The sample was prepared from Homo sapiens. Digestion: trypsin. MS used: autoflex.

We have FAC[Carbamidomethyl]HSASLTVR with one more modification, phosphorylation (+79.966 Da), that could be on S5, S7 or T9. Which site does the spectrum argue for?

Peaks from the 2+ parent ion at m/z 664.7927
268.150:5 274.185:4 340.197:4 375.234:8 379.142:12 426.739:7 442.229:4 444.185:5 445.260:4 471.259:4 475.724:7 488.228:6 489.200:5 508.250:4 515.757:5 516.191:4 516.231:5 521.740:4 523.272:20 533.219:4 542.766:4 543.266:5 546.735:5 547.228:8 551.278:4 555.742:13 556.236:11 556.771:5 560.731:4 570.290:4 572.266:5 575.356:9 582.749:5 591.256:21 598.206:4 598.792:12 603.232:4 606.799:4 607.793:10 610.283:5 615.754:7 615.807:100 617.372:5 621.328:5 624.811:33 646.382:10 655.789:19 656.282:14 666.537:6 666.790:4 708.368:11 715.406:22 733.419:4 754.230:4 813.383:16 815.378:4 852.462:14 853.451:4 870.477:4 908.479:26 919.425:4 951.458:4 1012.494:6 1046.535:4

The site turns out to be S5: FAC[Carbamidomethyl]HS[Phospho]ASLTVR. Checked against y5 at 575.356, y6 at 646.382 and b6 at 754.230: S5 fits, no fit for S7. Localization to S5 is in line with y3 at 375.234, y5 at 575.356 and y6 at 646.382; localization to T9 is not.

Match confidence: probable
Matched peaks: 274.19 [y2], 375.23 [y3], 575.36 [y5], 646.38 [y6], 813.38 [y7], 475.72 [y8²⁺], 555.74 [y9²⁺], 591.26 [y10²⁺], 379.14 [b3], 754.23 [b6], 715.41 [y7-H3PO4], 852.46 [y8-H3PO4], 426.74 [y8-H3PO4²⁺], 1012.49 [y9-H3PO4], 546.74 [y9-H2O²⁺], 547.23 [y9-NH3²⁺], 582.75 [y10-NH3²⁺], 615.81 [precursor-H3PO4²⁺], 655.79 [precursor-H2O²⁺], 656.28 [precursor-NH3²⁺]